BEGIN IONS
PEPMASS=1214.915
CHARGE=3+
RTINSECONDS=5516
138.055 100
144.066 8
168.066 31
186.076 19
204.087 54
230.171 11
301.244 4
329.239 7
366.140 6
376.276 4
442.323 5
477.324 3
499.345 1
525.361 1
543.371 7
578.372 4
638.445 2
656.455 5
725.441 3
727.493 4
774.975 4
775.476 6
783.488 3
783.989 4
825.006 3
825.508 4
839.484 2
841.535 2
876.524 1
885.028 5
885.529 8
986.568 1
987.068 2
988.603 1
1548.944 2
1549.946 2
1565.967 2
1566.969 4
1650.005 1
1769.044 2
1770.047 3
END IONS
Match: [TMT6plex]-VLTLANFTTK[TMT6plex] with an N-glycan of about 2077 Da, composition not settled
Posterior probability: 90%
Marked peaks: oxonium HexNAc fragment at 138.055, oxonium HexNAc fragment at 144.066, oxonium HexNAc-2H2O at 168.066, oxonium HexNAc-H2O at 186.076, oxonium HexNAc at 204.087, intact tag at 230.171, a1 at 301.244, b1 at 329.239, oxonium HexHexNAc at 366.140, y1 at 376.276, b2 at 442.323, y2 at 477.324, b3-18 at 525.361, b3 at 543.371, y3 at 578.372, b4-18 at 638.445, b4 at 656.455, y4 at 725.441, b5 at 727.493, Y0^2 at 783.488, Y0^2 iso1 at 783.989, y5 at 839.484, b6 at 841.535, Y1^2 at 885.028, Y1^2 iso1 at 885.529, Y2^2 at 986.568, Y2^2 iso1 at 987.068, b7 at 988.603, Y0 at 1565.967, Y0 iso1 at 1566.969, Y1 at 1769.044, Y1 iso1 at 1770.047

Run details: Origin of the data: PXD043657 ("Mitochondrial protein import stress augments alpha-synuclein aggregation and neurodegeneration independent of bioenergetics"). Sample from Mus musculus. Proteins were subjected to digestion with trypsin. These spectra were measured on Orbitrap Fusion Lumos.